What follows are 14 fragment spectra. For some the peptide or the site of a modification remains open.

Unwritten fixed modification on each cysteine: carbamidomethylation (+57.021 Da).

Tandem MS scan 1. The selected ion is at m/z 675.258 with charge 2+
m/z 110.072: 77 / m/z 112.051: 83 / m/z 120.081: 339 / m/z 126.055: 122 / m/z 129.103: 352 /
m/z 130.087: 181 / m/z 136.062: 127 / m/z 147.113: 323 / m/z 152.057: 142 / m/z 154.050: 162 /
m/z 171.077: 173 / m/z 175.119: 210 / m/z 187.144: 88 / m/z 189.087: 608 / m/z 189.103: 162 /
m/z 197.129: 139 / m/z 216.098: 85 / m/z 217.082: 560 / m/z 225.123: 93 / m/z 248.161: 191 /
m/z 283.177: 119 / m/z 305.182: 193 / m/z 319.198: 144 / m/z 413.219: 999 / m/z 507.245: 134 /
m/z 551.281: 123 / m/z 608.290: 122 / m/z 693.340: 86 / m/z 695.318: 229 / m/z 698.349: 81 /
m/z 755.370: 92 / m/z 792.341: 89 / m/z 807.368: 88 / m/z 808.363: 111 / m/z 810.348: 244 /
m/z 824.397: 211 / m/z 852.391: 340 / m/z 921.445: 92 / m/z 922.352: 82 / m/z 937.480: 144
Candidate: SEIS[+79.9663]GFS[+79.9663]YATK [almost certain, 98%]
Elemental formula: C53H82N12O25P2 | Share of listed intensity explained: 38% | Protein match: chitin synthase (chs-5, Q7RVP6) | Observed mass: 1348.501 Da
Fragment annotation: 189.087 -> a2 | 217.082 -> b2 | 129.103 -> y1-18 | 120.081 -> imm. F | 147.113 -> y1 | 248.161 -> y2 | 130.087 -> y1-17 | 319.198 -> y3 | 551.281 -> y5-98 | 755.370 -> y7-98 | 698.349 -> y6-98

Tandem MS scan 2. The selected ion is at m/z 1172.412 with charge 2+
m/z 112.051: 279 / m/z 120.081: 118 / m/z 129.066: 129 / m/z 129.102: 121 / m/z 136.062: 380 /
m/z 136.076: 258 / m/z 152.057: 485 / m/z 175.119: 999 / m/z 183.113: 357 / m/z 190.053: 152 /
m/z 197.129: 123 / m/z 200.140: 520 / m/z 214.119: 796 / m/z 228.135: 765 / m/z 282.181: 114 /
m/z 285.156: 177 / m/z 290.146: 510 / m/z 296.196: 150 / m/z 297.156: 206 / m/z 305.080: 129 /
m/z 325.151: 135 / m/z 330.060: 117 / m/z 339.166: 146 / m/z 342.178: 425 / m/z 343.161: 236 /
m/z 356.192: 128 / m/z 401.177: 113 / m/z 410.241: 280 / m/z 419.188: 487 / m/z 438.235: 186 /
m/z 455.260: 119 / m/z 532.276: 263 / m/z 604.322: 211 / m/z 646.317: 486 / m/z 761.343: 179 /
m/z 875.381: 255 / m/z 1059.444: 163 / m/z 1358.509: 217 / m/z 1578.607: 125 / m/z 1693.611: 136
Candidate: GAVNIDGYDS[+79.9663]DS[+79.9663]DNDNLEDR [about even, 60%] or GAVNIDGY[+79.9663]DSDS[+79.9663]DNDNLEDR [less likely, 25%]
The doubt is over which residue is modified.
Protein match: GYF domain-containing protein (NCU06855, Q1K8K0) | Observed mass: 2342.809 Da
Fragment annotation for the leading candidate: 175.119 -> y1 | 214.119 -> int VN | 228.135 -> b3 | 200.140 -> a3 | 290.146 -> y2 | 419.188 -> y3 | 646.317 -> y5 | 342.178 -> b4 | 532.276 -> y4 | 136.076 -> imm. Y | 875.381 -> y7 | 343.161 -> int NID | 438.235 -> b5-17 | 761.343 -> y6 | 285.156 -> int AVN | 1059.444 -> y9-98 | 325.151 -> b4-17 | 129.066 -> b2 | 455.260 -> b5 | 401.177 -> y3-18

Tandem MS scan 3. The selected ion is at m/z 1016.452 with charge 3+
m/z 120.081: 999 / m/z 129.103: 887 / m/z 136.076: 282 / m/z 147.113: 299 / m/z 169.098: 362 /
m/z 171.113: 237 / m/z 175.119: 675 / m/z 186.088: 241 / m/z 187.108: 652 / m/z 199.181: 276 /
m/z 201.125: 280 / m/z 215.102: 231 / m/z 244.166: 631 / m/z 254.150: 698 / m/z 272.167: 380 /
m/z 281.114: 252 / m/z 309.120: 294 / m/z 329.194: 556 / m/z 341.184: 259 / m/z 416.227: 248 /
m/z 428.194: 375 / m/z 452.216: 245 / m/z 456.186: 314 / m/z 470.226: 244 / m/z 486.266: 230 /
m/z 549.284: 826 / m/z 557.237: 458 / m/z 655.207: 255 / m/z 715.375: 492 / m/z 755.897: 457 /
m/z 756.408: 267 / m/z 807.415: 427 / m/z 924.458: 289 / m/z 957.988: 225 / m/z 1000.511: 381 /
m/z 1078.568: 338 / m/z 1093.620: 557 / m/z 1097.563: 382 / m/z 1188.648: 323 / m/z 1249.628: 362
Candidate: DVDDDSGPELNGSDADGS[+79.9663]KPTVNGLHTVR [less likely, 25%] or DVDDDSGPELNGS[+79.9663]DADGSKPTVNGLHTVR [less likely, 20%] or ASLVDCICT[+79.9663]GYQELATSPPTSPTTSPGR via the M+1 peak [less likely, 15%] or DVDDDS[+79.9663]GPELNGSDADGSKPTVNGLHTVR [less likely, 10%] or other [less likely, 30%]
Observed mass: 3046.334 Da
Fragment annotation for the leading candidate: 175.119 -> y1 | 187.108 -> a2 | 1093.620 -> y10 | 215.102 -> b2

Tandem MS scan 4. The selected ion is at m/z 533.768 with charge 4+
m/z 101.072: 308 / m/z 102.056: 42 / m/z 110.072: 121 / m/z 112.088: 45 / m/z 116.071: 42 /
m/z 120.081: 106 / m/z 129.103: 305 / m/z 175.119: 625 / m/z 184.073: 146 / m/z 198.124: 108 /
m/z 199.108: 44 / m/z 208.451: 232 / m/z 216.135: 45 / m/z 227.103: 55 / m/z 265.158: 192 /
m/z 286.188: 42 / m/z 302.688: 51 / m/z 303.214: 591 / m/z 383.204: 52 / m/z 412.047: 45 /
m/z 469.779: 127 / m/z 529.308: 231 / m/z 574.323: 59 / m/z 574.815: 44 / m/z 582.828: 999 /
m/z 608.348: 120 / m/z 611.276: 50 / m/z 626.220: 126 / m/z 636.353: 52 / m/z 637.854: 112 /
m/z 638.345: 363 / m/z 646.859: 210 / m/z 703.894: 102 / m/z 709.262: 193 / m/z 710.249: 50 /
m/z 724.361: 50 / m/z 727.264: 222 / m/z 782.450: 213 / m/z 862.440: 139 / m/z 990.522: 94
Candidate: KST[+79.9663]NDTIQPERPGVPEKR [more likely than not, 80%] or KS[+79.9663]TNDTIQPERPGVPEKR [less likely, 15%]
The doubt is over which residue is modified.
Protein match: DUF2406 domain-containing protein (NCU09108, V5IPM0) | Observed mass: 2131.043 Da
Fragment annotation for the leading candidate: 582.828 -> y10^2 | 175.119 -> y1 | 303.214 -> y2 | 638.345 -> y11-17^2 | 101.072 -> imm. Q | 529.308 -> y4 | 727.264 -> b6 | 782.450 -> y7 | 646.859 -> y11^2 | 709.262 -> b6-18 | 265.158 -> y4^2 | 469.779 -> y8^2 | 626.220 -> b5 | 637.854 -> y11-18^2 | 198.124 -> b2-18 | 574.323 -> y10-17^2 | 227.103 -> int PE | 383.204 -> int PER | 710.249 -> b6-17 | 112.088 -> imm. R-17 | 216.135 -> b2 | 199.108 -> b2-17 | 102.056 -> imm. E | 286.188 -> y2-17

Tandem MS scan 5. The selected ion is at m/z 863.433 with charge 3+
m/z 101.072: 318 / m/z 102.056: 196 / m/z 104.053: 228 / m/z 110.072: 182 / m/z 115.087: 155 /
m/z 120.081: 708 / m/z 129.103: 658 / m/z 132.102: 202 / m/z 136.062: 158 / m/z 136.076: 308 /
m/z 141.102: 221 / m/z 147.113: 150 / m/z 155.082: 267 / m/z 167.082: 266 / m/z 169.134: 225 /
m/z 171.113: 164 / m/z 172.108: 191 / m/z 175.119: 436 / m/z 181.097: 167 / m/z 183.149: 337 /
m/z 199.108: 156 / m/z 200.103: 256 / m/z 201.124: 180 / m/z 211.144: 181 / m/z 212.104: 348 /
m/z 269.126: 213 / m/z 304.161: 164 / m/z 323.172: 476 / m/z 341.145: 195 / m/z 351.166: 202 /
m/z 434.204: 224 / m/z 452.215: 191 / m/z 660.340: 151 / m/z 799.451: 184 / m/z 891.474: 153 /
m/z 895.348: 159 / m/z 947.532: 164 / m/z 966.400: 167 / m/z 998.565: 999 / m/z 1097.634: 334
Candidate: QAS[+79.9663]VTEPTLENQIVPLKVQEER [about even, 45%] or QASVT[+79.9663]EPTLENQIVPLKVQEER [less likely, 25%] or QASVTEPT[+79.9663]LENQIVPLKVQEER [less likely, 15%]
The doubt is over which residue is modified.
Protein match: C2H2-type domain-containing protein (NCU02994, Q1K941) | Observed mass: 2587.277 Da
Fragment annotation for the leading candidate: 998.565 -> y8 | 175.119 -> y1 | 1097.634 -> y9 | 101.072 -> a1 | 200.103 -> b2 | 269.126 -> b3-98 | 102.056 -> imm. E | 172.108 -> a2 | 304.161 -> y2

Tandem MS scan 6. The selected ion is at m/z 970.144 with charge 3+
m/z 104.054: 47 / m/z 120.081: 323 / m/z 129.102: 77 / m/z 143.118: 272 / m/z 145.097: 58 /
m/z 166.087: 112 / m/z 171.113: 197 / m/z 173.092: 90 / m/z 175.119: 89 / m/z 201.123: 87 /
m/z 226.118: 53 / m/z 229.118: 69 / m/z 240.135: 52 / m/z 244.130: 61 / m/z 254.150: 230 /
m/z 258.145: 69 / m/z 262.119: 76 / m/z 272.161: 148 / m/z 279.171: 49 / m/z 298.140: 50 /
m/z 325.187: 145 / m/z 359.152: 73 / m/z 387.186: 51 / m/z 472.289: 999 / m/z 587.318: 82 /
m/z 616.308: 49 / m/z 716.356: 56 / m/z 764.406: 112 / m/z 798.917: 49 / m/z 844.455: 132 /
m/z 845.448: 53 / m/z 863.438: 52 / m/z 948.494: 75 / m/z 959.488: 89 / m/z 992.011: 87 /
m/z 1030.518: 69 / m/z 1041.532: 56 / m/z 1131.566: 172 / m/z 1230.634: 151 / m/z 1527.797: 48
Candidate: GLTAADSLVSGLES[+79.9663]PSIVTADKEDPLSR [almost certain, 99%]
Elemental formula: C120H203N32O49P | Share of listed intensity explained: 79% | Protein match: histidine kinase (os-1, Q1K908) | Observed mass: 2907.410 Da
Fragment annotation: 472.289 -> y4 | 143.118 -> a2 | 254.150 -> b3-18 | 171.113 -> b2 | 1131.566 -> y10 | 1230.634 -> y11 | 272.161 -> b3 | 325.187 -> b4-18 | 844.455 -> y7 | 764.406 -> y14^2 | 173.092 -> int TA | 175.119 -> y1 | 959.488 -> y8 | 201.123 -> int SL | 992.011 -> y19-98^2 | 587.318 -> y5 | 948.494 -> y18-98^2 | 258.145 -> int KE | 1030.518 -> y9 | 244.130 -> int DK | 145.097 -> int TA-28 | 1041.532 -> y20-98^2 | 716.356 -> y6 | 863.438 -> y16-98^2 | 240.135 -> int KE-18 | 387.186 -> int ADSL | 798.917 -> y15-98^2 | 1527.797 -> y14

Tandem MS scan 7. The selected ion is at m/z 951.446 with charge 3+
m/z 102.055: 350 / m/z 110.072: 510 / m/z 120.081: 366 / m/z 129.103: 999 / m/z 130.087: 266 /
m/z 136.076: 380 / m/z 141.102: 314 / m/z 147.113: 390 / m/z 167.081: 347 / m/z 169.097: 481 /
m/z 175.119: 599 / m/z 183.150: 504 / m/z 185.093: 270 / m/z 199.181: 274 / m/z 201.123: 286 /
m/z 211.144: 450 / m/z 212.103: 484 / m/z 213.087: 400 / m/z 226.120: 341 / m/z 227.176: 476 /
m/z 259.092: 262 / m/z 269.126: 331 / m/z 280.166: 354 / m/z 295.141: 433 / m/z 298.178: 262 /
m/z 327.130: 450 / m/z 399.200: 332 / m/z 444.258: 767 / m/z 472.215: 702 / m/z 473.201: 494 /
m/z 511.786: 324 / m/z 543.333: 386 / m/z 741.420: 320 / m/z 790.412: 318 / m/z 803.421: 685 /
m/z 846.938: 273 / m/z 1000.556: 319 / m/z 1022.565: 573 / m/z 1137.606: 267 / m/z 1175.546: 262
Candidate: DYRDPGPPPPT[+79.9663]PPKTGYGYGSPQSLK [about even, 40%] or other [about even, 60%]
Observed mass: 2851.316 Da
Fragment annotation: 129.103 -> y1-18 | 147.113 -> y1 | 136.076 -> imm. Y | 790.412 -> y15^2 | 130.087 -> y1-17 | 1175.546 -> b11-98

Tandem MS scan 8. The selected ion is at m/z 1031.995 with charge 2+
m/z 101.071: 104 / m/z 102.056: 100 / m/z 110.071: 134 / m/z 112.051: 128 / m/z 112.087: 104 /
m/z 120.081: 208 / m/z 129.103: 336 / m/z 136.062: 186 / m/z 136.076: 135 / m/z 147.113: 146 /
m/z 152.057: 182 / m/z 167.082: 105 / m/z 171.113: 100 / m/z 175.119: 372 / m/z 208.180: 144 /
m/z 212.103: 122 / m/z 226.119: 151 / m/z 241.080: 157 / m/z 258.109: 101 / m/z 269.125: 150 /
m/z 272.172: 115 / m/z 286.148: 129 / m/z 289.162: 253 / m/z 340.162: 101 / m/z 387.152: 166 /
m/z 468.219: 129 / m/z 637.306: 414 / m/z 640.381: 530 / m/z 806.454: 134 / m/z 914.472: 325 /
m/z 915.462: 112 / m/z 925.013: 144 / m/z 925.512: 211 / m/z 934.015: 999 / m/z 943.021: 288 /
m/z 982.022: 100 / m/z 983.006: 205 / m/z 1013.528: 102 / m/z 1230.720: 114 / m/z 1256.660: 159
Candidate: NAT[+79.9663]AGAAGIGSVVPSAVGVDNR [highly likely, 85%] or other [less likely, 15%]
Elemental formula: C82H140N27O33P | Share of listed intensity explained: 23% | Protein match: Clustered mitochondria protein homolog (clu1, Q7RY84) | Observed mass: 2061.975 Da
Fragment annotation: 175.119 -> y1 | 914.472 -> y9 | 289.162 -> y2 | 983.006 -> precursor-98^2 | 1256.660 -> y13 | 269.125 -> b3-98 | 468.219 -> b6-98 | 112.087 -> imm. R-17 | 340.162 -> b4-98

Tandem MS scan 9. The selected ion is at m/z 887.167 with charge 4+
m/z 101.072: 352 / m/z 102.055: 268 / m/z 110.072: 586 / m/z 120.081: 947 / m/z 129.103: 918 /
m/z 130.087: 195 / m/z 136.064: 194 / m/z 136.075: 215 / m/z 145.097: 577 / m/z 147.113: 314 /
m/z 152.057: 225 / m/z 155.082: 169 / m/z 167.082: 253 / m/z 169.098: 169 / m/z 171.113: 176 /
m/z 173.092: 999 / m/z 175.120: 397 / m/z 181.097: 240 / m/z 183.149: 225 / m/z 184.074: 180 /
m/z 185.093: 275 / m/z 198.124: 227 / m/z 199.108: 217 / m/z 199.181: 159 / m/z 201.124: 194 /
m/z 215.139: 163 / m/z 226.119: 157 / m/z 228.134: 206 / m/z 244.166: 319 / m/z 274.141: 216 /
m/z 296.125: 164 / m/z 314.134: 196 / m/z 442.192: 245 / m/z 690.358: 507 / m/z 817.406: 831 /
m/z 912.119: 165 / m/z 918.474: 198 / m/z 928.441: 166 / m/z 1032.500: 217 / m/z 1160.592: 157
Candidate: TATPS[+79.9663]EQPSASKTHLSEKEPAQQSQPTQEQSK [less likely, 15%] or TATPSEQPS[+79.9663]ASKTHLSEKEPAQQSQPTQEQSK [less likely, 10%] or TATPSEQPSASKTHLS[+79.9663]EKEPAQQSQPTQEQSK [less likely, 10%] or TATPSEQPSAS[+79.9663]KTHLSEKEPAQQSQPTQEQSK [less likely, 10%] or other [about even, 55%]
The doubt is over which residue is modified.
Observed mass: 3544.639 Da
Fragment annotation for the leading candidate: 173.092 -> b2 | 129.103 -> y1-18 | 817.406 -> y7 | 110.072 -> imm. H | 145.097 -> a2 | 101.072 -> imm. Q | 147.113 -> y1 | 102.055 -> imm. E | 442.192 -> int EQPS | 1032.500 -> y9 | 274.141 -> b3 | 130.087 -> y1-17 | 155.082 -> b2-18 | 928.441 -> y8-17

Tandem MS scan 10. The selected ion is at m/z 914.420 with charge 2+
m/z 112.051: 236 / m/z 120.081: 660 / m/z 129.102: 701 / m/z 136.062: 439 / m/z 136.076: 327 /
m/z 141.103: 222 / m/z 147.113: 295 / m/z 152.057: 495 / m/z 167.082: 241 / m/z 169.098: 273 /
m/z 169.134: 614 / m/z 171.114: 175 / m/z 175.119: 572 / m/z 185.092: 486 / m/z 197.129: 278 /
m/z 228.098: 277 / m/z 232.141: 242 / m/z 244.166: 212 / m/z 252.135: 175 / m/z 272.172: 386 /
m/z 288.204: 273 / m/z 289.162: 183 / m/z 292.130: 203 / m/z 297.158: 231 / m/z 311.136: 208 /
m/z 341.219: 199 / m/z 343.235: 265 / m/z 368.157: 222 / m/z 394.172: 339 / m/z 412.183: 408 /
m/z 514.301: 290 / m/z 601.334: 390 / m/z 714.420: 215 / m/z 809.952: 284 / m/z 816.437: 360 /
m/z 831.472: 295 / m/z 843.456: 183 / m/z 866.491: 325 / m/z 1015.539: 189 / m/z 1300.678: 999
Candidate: S[+79.9663]GTTTPSTTAELSPEIR [about even, 40%] or SGTTT[+79.9663]PSTTAELSPEIR [less likely, 30%] or SGT[+79.9663]TTPSTTAELSPEIR [less likely, 15%] or SGTT[+79.9663]TPSTTAELSPEIR [less likely, 10%]
The doubt is over which residue is modified.
Protein match: Vesicle-mediated transporter (NCU01878, Q7SHC8) | Observed mass: 1826.825 Da
Fragment annotation for the leading candidate: 1300.678 -> y12 | 175.119 -> y1 | 601.334 -> y5 | 514.301 -> y4 | 228.098 -> b3-98 | 288.204 -> y2 | 714.420 -> y6 | 1015.539 -> y9 | 843.456 -> y7

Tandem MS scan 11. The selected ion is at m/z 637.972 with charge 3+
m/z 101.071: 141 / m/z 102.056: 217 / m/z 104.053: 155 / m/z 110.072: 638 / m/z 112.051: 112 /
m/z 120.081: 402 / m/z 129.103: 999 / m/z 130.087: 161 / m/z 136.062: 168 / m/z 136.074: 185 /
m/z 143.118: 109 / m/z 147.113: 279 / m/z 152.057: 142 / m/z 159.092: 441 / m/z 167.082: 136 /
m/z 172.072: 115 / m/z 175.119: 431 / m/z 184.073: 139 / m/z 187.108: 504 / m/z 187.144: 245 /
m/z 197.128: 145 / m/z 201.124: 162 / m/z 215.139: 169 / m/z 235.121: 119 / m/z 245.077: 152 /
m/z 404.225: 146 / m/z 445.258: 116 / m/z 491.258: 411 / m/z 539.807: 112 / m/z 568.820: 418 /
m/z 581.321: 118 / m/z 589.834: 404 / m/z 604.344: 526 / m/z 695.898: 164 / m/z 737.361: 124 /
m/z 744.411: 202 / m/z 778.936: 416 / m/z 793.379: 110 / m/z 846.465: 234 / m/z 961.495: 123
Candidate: [+42.0106]-SGKLDQS[+79.9663]LDEILSTQR [more likely than not, 65%] or [+42.0106]-S[+79.9663]GKLDQSLDEILSTQR [less likely, 25%]
The doubt is over which residue is modified.
Protein match: RNA binding domain-containing protein (NCU01793, Q1K554) | Observed mass: 1910.894 Da
Fragment annotation for the leading candidate: 604.344 -> y5 | 175.119 -> y1 | 491.258 -> y4 | 846.465 -> y7 | 102.056 -> a1 | 404.225 -> y3 | 101.071 -> imm. Q | 961.495 -> y8

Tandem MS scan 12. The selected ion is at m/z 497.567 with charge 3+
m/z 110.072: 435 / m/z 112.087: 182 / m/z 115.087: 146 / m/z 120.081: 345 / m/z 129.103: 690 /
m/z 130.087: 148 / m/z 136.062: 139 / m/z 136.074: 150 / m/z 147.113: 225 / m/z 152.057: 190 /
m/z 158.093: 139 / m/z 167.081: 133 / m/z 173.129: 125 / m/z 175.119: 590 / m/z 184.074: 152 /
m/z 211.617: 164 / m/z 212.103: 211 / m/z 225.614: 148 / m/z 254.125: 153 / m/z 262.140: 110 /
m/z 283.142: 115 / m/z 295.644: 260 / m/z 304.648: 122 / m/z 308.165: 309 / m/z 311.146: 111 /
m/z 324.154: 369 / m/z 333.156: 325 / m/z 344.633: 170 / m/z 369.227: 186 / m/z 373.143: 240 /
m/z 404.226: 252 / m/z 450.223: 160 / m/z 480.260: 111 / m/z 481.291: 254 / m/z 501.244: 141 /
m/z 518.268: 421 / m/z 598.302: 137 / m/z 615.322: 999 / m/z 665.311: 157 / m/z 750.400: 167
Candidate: RSS[+79.9663]HGTGLPNASAR [about even, 55%] or RS[+79.9663]SHGTGLPNASAR [about even, 45%]
The doubt is over which residue is modified.
Protein match: Sporulation protein RMD8 (NCU08370, Q7SGP5) | Observed mass: 1489.679 Da
Fragment annotation for the leading candidate: 615.322 -> y6 | 175.119 -> y1 | 110.072 -> imm. H | 518.268 -> y5 | 333.156 -> b7-98^2 | 308.165 -> y6^2 | 404.226 -> y4 | 373.143 -> b7-18^2 | 212.103 -> int PN | 112.087 -> imm. R-17 | 344.633 -> b6-18^2 | 450.223 -> b4-98 | 665.311 -> b7-98 | 254.125 -> b5-98^2 | 225.614 -> b4-98^2 | 501.244 -> y5-17 | 158.093 -> y1-17 | 304.648 -> b6-98^2 | 283.142 -> int PNA

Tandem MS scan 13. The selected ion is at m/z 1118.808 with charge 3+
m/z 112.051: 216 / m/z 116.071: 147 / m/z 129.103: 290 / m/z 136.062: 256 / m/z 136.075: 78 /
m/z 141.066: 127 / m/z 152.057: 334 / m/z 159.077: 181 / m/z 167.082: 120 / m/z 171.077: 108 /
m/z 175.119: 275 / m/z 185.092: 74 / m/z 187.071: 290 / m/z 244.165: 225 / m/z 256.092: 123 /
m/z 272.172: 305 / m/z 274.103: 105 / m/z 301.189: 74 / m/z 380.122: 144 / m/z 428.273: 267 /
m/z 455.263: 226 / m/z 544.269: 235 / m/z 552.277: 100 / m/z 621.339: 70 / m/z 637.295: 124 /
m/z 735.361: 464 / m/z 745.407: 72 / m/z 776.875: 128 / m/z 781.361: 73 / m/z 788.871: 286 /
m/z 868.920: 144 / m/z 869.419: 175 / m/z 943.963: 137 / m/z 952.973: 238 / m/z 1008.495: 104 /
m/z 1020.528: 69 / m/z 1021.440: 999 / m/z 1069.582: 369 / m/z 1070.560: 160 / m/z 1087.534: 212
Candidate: GESTGDDITMTDEPAPST[+79.9663]PVADSANTGNDRPR [highly likely, 85%] or GESTGDDITMTDEPAPS[+79.9663]TPVADSANTGNDRPR [less likely, 5%]
The doubt is over which residue is modified.
Elemental formula: C130H209N40O60PS | Share of listed intensity explained: 40% | Protein match: ubiquitinyl hydrolase 1 (NCU02281, Q7S587) | Observed mass: 3353.402 Da
Fragment annotation for the leading candidate: 735.361 -> y14^2 | 272.172 -> y2 | 187.071 -> b2 | 175.119 -> y1 | 428.273 -> y3 | 952.973 -> y19-98^2 | 544.269 -> y10^2 | 1087.534 -> y10 | 159.077 -> a2 | 869.419 -> y17-98^2 isotope | 868.920 -> y17-98^2 | 776.875 -> y15-98^2 | 637.295 -> y12^2 | 256.092 -> b3-18 | 274.103 -> b3

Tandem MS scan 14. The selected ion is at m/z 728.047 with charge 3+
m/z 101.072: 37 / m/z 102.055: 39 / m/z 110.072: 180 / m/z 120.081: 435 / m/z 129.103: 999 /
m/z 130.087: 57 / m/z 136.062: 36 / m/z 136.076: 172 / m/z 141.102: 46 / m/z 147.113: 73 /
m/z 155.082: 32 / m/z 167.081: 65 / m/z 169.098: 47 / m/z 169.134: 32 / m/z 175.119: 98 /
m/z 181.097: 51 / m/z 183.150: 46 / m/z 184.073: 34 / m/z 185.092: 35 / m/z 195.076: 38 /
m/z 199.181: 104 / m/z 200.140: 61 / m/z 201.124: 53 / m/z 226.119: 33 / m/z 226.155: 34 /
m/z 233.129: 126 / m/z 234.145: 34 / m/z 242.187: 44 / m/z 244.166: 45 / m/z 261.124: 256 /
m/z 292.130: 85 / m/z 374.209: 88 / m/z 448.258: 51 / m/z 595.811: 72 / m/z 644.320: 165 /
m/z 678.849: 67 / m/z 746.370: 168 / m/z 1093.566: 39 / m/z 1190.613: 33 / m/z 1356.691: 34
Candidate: LLKPYLPS[+79.9663]PPLHPSEQASK [highly likely, 90%]
Elemental formula: C98H157N24O30P | Share of listed intensity explained: 54% | Protein match: ditrans,polycis-polyprenyl diphosphate synthase [(2E,6E)-farnesyldiphosphate specific] (NCU09312, Q1K901) | Observed mass: 2181.119 Da
Fragment annotation: 129.103 -> y1-18 | 110.072 -> imm. H | 136.076 -> imm. Y | 746.370 -> y7 | 199.181 -> a2 | 374.209 -> int PYL | 147.113 -> y1 | 595.811 -> y11^2 | 678.849 -> y13-98^2 | 130.087 -> y1-17 | 1093.566 -> y10 | 102.055 -> imm. E | 101.072 -> imm. Q | 1356.691 -> y13-98 | 234.145 -> y2 | 1190.613 -> y11 | 169.134 -> b3-18^2

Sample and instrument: Source species: Neurospora crassa. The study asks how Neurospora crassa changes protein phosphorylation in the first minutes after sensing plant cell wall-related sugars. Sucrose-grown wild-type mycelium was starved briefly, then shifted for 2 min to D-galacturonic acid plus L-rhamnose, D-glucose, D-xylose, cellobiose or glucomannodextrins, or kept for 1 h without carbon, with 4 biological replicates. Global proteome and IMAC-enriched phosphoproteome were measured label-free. Proteolytic enzyme: trypsin. Which instrument? Q Exactive.